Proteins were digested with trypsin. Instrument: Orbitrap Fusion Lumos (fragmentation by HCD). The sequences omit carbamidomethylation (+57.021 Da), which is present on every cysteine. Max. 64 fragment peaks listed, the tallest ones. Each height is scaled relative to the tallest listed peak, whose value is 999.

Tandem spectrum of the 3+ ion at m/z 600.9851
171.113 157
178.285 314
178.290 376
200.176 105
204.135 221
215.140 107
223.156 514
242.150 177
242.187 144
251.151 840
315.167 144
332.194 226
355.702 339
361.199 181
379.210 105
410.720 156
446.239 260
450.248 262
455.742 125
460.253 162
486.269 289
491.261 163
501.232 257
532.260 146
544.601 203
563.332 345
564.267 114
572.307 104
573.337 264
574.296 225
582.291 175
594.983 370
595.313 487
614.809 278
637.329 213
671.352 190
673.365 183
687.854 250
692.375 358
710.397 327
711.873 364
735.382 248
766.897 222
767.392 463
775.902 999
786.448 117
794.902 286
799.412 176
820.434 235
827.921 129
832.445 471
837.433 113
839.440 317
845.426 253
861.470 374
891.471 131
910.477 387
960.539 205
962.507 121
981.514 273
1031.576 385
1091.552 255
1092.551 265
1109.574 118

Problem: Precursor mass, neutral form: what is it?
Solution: M = (m/z − 1.00728) × 3 = 1799.933 Da.

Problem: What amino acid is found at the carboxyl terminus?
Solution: Lysine, i.e. K.

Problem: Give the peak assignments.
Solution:
775.90  y14^2+
251.15  b2
223.16  a2
595.31  prec-NH3^3+
832.45  y15^2+
767.39  y14-NH3^2+
910.48  y8
594.98  prec-H2O^3+
711.87  y13^2+
692.38  b6
563.33  b5
355.70  y6^2+
710.40  y6
839.44  y7
614.81  b11^2+
981.51  y9
1092.55  y10-NH3
573.34  y5
450.25  b4
446.24  b8^2+
1091.55  b10
735.38  b13^2+
820.43  b7
332.19  y3
766.90  y14-H2O^2+
204.14  y2
671.35  b12^2+
361.20  b3-H2O
242.15  LQ internal
799.41  b14^2+
491.26  y9^2+
460.25  y4
410.72  b7^2+
315.17  y3-NH3
891.47  b8
827.92  b15^2+
455.74  y8^2+
962.51  b9
1109.57  y10
379.21  b3

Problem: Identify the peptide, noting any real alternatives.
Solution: HLQALEQAAEHLQQGK (0.99)

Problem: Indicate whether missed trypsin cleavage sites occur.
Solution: The peptide contains none.